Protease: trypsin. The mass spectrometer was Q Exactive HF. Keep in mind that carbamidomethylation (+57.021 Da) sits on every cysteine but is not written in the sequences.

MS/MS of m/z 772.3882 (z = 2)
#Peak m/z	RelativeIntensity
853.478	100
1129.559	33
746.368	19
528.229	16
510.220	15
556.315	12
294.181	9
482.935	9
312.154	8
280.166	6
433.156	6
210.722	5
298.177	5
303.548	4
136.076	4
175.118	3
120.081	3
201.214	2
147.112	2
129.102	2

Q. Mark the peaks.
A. 147.11 y1, 294.18 y2, 556.32 y4, 853.48 y7, 312.15 b3, 528.23 b5, 129.10 y1-H2O, 510.22 b5-H2O, 280.17 int PTV-H2O, 298.18 int PTV, 120.08 immonium F, 136.08 immonium Y

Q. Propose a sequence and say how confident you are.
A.
1) (pyro)-QSLDTYPTVYVFK, probability 0.99